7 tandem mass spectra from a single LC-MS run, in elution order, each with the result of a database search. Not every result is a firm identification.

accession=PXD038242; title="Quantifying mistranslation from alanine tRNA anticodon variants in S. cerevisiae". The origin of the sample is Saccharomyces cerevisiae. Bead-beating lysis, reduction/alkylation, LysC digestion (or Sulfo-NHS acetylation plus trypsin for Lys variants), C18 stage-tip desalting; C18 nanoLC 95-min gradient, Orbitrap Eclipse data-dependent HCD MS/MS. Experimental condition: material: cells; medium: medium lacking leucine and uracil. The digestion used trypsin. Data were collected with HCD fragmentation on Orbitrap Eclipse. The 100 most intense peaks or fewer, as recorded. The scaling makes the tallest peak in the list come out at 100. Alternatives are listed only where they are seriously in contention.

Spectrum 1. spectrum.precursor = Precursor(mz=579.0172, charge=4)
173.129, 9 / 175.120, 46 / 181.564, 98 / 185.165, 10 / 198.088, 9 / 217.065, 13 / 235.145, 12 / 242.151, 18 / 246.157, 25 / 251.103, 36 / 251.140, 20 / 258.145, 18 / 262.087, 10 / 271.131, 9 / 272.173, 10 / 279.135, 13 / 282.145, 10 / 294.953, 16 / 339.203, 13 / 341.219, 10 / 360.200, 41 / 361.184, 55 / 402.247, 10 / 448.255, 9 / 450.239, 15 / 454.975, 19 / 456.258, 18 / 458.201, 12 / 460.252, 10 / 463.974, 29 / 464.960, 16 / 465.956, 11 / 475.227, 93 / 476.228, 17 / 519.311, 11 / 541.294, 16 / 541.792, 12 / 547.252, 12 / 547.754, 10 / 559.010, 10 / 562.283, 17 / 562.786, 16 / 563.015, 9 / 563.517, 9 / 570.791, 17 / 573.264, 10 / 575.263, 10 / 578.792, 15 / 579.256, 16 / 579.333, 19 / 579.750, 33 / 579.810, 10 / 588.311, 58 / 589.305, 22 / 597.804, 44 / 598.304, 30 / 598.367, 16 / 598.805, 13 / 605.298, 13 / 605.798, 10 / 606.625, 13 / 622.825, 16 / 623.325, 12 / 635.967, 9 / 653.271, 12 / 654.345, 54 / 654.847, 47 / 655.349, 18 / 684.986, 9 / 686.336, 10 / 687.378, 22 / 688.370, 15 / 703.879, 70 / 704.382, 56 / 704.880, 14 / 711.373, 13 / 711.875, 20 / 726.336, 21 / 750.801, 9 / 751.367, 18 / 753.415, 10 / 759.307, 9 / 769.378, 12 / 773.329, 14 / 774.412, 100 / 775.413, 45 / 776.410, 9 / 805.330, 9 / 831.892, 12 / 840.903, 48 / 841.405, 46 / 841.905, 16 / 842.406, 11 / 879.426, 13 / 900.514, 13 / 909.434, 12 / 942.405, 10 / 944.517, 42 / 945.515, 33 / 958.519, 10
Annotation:
  175.12 y1
  198.09 b2-CH4SO
  246.16 y2
  262.09 b2
  360.20 y3
  458.20 y4-NH3
  475.23 y4
  476.23 y4 13C
  541.29 y9(2+)
  541.79 y9(2+) 13C
  563.02 parent-CH4SO(4+)
  588.31 y5
  606.63 y15(3+)
  622.83 y10(2+)
  623.33 y10(2+) 13C
  687.38 y6
  774.41 y7
  775.41 y7 13C
  776.41 y7 13C2
  805.33 b13-NH3(2+)
  831.89 y14-H2O(2+)
  840.90 y14(2+)
  841.41 y14(2+) 13C
  841.91 y14(2+) 13C2
  842.41 y14(2+) 13C3
  909.43 y15(2+)
  944.52 y8
  945.52 y8 13C
ID: M[+15.9949]NFSHGSYEYHK[+42.0106]SVIDNAR, probability 99%
Theoretical neutral mass: 2312.0280 Da
Precursor mass error: +5.0 ppm
Protein's organism: Saccharomyces cerevisiae
Residues whose order the peaks leave open: M1-N2, F3-S4, G6-E9

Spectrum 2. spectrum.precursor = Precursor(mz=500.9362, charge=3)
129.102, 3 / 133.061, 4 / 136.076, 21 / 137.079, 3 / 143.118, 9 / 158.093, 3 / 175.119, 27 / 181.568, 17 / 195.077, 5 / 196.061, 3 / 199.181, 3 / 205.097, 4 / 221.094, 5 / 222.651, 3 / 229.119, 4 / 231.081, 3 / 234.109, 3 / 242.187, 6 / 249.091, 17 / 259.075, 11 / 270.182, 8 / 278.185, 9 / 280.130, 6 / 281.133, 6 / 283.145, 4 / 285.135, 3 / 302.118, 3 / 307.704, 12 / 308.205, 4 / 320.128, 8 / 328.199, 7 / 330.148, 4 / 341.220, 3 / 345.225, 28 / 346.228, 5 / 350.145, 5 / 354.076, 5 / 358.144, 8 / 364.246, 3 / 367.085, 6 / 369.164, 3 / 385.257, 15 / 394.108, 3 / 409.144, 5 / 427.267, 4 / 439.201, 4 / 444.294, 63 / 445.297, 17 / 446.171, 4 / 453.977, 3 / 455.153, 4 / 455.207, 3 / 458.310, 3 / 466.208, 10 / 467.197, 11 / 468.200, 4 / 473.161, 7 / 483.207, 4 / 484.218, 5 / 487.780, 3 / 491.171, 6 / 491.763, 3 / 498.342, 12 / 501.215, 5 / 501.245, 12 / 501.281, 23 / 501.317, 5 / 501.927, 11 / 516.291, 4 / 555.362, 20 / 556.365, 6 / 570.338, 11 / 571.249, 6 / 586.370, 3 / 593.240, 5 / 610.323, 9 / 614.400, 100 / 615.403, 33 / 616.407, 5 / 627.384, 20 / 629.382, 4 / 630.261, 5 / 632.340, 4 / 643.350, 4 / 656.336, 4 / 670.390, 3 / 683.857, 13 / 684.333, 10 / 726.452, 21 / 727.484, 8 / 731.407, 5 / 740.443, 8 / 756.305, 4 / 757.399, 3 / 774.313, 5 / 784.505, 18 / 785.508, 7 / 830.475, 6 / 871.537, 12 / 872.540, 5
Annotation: none
ID: no peptide assigned

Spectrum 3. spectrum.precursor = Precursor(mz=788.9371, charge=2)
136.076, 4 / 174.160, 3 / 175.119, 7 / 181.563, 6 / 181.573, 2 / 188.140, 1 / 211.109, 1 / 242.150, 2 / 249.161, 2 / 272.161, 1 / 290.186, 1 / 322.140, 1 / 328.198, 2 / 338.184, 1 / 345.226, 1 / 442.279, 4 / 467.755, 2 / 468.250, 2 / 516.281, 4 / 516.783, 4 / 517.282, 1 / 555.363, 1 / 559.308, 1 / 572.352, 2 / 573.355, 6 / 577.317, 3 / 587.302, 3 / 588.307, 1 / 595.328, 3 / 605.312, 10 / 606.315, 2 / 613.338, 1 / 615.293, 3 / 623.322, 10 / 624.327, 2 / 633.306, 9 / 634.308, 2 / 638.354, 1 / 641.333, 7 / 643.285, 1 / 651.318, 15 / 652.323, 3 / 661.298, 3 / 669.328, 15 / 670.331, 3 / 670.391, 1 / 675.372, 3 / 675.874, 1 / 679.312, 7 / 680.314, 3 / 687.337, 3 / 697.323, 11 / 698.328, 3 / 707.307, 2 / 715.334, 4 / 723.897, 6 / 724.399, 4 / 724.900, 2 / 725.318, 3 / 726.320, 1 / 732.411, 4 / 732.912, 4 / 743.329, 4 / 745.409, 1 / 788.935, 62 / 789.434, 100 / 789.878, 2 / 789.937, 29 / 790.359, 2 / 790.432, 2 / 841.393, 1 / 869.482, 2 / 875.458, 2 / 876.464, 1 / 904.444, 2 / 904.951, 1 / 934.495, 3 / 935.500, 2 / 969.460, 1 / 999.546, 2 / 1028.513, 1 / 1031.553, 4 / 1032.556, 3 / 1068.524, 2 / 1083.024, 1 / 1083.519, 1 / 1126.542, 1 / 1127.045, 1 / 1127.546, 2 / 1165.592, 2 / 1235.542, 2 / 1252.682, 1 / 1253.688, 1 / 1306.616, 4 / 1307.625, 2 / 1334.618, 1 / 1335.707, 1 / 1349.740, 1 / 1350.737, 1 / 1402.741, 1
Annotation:
  175.12 y1
  211.11 b2
  328.20 y2-NH3
  345.23 y2
  675.37 y11-NH3(2+)
  675.87 y11-NH3(2+) 13C
  723.90 y12-NH3(2+)
  724.40 y12-NH3(2+) 13C
  724.90 y12-NH3(2+) 13C2
  732.41 y12(2+)
  732.91 y12(2+) 13C
  788.94 parent(2+)
  789.43 parent(2+) 13C
  789.94 parent(2+) 13C2
  790.43 parent(2+) 13C3
  869.48 y7
  934.50 b8
  935.50 b8 13C
  1252.68 y10-NH3
  1253.69 y10-NH3 13C
  1349.74 y11-NH3
  1350.74 y11-NH3 13C
  1402.74 b12
ID: [+42.0106]-APPPFRPENAIK[+42.0106]R, probability 90%
Theoretical neutral mass: 1575.8522 Da
Precursor mass error: +4.7 ppm
Protein's organism: Saccharomyces cerevisiae
Residues whose order the peaks leave open: P3-R6, P7-E8, N9-I11

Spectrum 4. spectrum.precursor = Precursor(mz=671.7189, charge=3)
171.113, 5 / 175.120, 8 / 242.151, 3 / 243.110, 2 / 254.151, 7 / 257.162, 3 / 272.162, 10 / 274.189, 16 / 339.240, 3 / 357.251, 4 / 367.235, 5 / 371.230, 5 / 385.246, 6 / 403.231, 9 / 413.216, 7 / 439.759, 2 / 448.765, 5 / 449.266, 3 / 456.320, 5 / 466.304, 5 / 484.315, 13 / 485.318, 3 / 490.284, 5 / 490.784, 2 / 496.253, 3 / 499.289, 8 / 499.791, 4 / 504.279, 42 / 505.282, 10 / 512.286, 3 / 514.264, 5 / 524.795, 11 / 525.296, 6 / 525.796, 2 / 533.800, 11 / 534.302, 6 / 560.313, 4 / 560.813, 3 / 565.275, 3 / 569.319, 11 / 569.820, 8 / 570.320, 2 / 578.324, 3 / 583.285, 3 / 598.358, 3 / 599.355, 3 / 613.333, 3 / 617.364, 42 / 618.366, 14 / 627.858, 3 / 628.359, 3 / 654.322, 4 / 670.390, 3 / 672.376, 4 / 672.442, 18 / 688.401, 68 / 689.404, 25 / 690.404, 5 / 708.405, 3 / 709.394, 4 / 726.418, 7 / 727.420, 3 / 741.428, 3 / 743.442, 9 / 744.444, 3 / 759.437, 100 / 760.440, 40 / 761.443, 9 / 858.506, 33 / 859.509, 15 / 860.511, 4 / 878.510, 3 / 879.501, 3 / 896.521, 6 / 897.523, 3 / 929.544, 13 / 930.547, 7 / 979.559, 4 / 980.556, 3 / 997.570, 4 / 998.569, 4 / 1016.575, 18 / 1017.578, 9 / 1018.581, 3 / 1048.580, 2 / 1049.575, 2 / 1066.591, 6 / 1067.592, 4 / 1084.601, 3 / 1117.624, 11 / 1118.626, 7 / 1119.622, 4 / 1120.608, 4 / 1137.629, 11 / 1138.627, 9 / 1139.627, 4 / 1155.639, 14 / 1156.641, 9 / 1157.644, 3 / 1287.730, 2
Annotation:
  171.11 b2
  175.12 y1
  242.15 internal-AVA
  243.11 internal-NQ
  254.15 b3-H2O
  257.16 y2-NH3
  272.16 b3
  274.19 y2
  357.25 a4
  367.24 b4-H2O
  371.23 internal-GTLV
  385.25 b4
  403.23 y3
  413.22 internal-NQK[+42.0106]
  439.76 b8-H2O(2+)
  448.77 b8(2+)
  449.27 b8(2+) 13C
  456.32 a5
  466.30 b5-H2O
  484.32 b5
  485.32 b5 13C
  490.28 b9-H2O(2+)
  490.78 b9-H2O(2+) 13C
  499.29 b9(2+)
  499.79 b9(2+) 13C
  504.28 y4
  505.28 y4 13C
  512.29 internal-VNQK[+42.0106]
  514.26 internal-NQK[+42.0106]T
  533.80 b10-H2O(2+)
  534.30 b10-H2O(2+) 13C
  569.32 b11-H2O(2+)
  569.82 b11-H2O(2+) 13C
  570.32 b11-H2O(2+) 13C2
  578.32 b11(2+)
  598.36 b6
  617.36 y5
  618.37 y5 13C
  627.86 b12(2+)
  628.36 b12(2+) 13C
  688.40 y6
  689.40 y6 13C
  690.40 y6 13C2
  708.41 y13(2+)
  709.39 b7-NH3
  726.42 b7
  727.42 b7 13C
  741.43 y7-H2O
  759.44 y7
  760.44 y7 13C
  761.44 y7 13C2
  858.51 y8
  859.51 y8 13C
  860.51 y8 13C2
  878.51 b8-H2O
  879.50 b8-NH3
  896.52 b8
  897.52 b8 13C
  929.54 y9
  930.55 y9 13C
  979.56 b9-H2O
  980.56 b9-H2O 13C
  997.57 b9
  998.57 b9 13C
  1016.58 y10
  1017.58 y10 13C
  1018.58 y10 13C2
  1066.59 b10-H2O
  1067.59 b10-H2O 13C
  1084.60 b10
  1117.62 y11
  1118.63 y11 13C
  1119.62 y11 13C2
  1137.63 b11-H2O
  1138.63 b11-H2O 13C
  1139.63 b11-H2O 13C2
  1155.64 b11
  1156.64 b11 13C
  1157.64 b11 13C2
  1287.73 y12
ID: LGTLVNQK[+42.0106]TSAVAALTEVR, probability 99%
Theoretical neutral mass: 2012.1266 Da
Precursor mass error: +4.1 ppm
Residues whose order the peaks leave open: L1-G2

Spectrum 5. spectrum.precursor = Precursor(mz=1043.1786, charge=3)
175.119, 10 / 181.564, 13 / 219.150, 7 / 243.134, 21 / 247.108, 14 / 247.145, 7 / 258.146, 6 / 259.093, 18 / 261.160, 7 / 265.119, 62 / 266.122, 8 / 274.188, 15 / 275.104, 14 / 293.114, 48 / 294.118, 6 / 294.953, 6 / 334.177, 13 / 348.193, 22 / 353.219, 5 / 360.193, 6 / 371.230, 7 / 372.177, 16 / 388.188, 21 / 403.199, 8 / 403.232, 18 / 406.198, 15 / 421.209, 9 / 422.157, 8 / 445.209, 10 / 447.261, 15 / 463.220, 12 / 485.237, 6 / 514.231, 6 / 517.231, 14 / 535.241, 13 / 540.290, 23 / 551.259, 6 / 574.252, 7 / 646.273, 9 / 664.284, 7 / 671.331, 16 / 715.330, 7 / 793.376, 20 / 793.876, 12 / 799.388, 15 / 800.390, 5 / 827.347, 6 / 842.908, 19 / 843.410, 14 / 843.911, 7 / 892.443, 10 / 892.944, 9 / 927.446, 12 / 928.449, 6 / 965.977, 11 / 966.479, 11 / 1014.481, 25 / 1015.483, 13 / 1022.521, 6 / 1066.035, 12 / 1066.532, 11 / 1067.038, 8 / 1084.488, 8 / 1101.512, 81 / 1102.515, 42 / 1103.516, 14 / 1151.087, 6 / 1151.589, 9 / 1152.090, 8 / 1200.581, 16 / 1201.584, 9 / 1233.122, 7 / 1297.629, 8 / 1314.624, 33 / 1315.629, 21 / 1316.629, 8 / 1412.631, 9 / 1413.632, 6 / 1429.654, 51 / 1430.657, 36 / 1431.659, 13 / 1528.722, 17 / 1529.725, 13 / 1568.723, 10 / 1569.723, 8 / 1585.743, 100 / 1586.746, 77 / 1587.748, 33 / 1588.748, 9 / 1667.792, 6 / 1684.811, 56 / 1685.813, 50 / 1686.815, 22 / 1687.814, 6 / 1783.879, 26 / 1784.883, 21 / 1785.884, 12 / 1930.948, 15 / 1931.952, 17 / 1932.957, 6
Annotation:
  175.12 y1
  219.15 internal-FV-CO
  243.13 internal-LE
  247.15 internal-FV
  258.15 internal-K[+42.0106]S
  259.09 internal-EE
  261.16 internal-LF
  265.12 a2
  266.12 a2 13C
  274.19 y2
  275.10 b2-H2O
  293.11 b2
  294.12 b2 13C
  334.18 internal-YK[+42.0106]
  348.19 internal-SLF
  353.22 internal-K[+42.0106]SL-H2O
  371.23 internal-K[+42.0106]SL
  372.18 internal-LEE
  388.19 b3-H2O
  403.20 internal-YK[+42.0106]S-H2O
  403.23 y3
  406.20 b3
  421.21 internal-YK[+42.0106]S
  422.16 internal-EEY
  445.21 internal-EYK[+42.0106]-H2O
  447.26 internal-SLFV
  463.22 internal-EYK[+42.0106]
  517.23 b4-H2O
  535.24 b4
  540.29 y4
  551.26 y9(2+)
  646.27 b5-H2O
  664.28 b5
  671.33 y5
  715.33 y12(2+)
  793.38 y14(2+)
  793.88 y14(2+) 13C
  799.39 y6
  800.39 y6 13C
  827.35 b6
  842.91 y15(2+)
  843.41 y15(2+) 13C
  843.91 y15(2+) 13C2
  892.44 y16(2+)
  892.94 y16(2+) 13C
  927.45 y7
  928.45 y7 13C
  965.98 y17(2+)
  966.48 y17(2+) 13C
  1014.48 y8
  1015.48 y8 13C
  1022.52 y18(2+)
  1066.04 y19(2+)
  1066.53 y19(2+) 13C
  1067.04 y19(2+) 13C2
  1084.49 b8
  1101.51 y9
  1102.52 y9 13C
  1103.52 y9 13C2
  1151.09 y20(2+)
  1151.59 y20(2+) 13C
  1152.09 y20(2+) 13C2
  1200.58 y10
  1201.58 y10 13C
  1314.62 y11
  1315.63 y11 13C
  1316.63 y11 13C2
  1412.63 y12-NH3
  1413.63 y12-NH3 13C
  1429.65 y12
  1430.66 y12 13C
  1431.66 y12 13C2
  1528.72 y13
  1529.73 y13 13C
  1568.72 y14-NH3
  1569.72 y14-NH3 13C
  1585.74 y14
  1586.75 y14 13C
  1587.75 y14 13C2
  1588.75 y14 13C3
  1667.79 y15-NH3
  1684.81 y15
  1685.81 y15 13C
  1686.82 y15 13C2
  1687.81 y15 13C3
  1783.88 y16
  1784.88 y16 13C
  1785.88 y16 13C2
  1930.95 y17
  1931.95 y17 13C
  1932.96 y17 13C2
ID: EYLEEYK[+42.0106]SLFVVGVDNVSSQQMHEVR, probability 99%
Theoretical neutral mass: 3126.4968 Da
Precursor mass error: +5.5 ppm
Protein's organism: Saccharomyces cerevisiae
Residues whose order the peaks leave open: E1-Y2

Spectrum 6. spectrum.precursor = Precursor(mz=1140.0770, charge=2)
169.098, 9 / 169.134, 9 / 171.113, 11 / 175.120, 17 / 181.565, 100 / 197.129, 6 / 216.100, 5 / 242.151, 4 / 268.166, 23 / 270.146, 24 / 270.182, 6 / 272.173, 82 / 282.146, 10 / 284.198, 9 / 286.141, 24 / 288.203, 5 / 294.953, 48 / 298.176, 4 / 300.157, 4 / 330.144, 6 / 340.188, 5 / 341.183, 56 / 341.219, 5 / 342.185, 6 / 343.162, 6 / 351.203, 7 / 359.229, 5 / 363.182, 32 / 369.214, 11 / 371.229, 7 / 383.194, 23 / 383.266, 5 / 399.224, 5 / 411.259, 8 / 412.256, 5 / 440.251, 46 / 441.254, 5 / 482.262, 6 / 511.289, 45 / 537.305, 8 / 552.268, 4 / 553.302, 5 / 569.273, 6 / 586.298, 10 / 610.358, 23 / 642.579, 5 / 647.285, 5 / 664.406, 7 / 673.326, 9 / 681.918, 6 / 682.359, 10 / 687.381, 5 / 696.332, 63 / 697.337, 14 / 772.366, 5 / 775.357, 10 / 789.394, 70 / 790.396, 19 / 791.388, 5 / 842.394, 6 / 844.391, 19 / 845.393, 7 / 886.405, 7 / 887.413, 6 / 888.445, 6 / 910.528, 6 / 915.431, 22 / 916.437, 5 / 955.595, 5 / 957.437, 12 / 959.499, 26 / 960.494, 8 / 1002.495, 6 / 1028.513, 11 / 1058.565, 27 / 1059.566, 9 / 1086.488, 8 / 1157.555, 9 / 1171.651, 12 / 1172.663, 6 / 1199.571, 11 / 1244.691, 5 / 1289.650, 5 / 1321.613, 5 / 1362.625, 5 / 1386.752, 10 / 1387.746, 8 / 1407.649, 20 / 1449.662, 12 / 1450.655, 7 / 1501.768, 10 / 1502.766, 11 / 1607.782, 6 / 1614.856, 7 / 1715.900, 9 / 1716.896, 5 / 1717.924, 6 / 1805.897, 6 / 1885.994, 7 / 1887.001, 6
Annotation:
  171.11 b2
  175.12 y1
  272.17 y2
  286.14 b3
  371.23 a4
  399.22 b4
  696.33 y6
  697.34 y6 13C
  1086.49 y9
  1199.57 y10
ID: GLDIPAVDWIIQFDPPDDPR, probability 90%
Theoretical neutral mass: 2278.1270 Da
Precursor mass error: +5.5 ppm
Protein's organism: Saccharomyces cerevisiae
Residues whose order the peaks leave open: G1-L2, P5-I10, Q12-D14, P15-D18

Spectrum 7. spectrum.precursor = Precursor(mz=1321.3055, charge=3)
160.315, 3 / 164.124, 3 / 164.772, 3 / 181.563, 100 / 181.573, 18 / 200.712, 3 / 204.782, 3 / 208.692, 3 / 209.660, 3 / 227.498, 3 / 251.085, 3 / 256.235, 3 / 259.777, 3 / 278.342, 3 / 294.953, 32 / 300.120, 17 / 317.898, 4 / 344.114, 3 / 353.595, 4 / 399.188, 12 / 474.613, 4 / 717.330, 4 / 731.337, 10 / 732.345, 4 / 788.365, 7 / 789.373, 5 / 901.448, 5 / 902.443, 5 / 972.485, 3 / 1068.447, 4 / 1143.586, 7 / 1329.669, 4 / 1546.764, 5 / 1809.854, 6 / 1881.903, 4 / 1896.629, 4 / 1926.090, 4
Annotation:
  300.12 b3
  399.19 b4
  717.33 y6
  731.34 b7
  732.35 b7 13C
  788.37 y7
  789.37 y7 13C
  901.45 y8
  902.44 y8 13C
  972.49 b10
  1143.59 y10
  1329.67 y12
  1809.85 y16
ID: [+42.0106]-AEGVFQGAIGIDLGTTYSC[+57.0215]VATYESSVEIIANEQGNR, probability 90%
Theoretical neutral mass: 3960.8687 Da
Precursor mass error: +6.5 ppm
Residues whose order the peaks leave open: A1-G3, F5-G7, A8-G10, I11-A21, T22-S25, S26-V27, E28-I29, N32-R37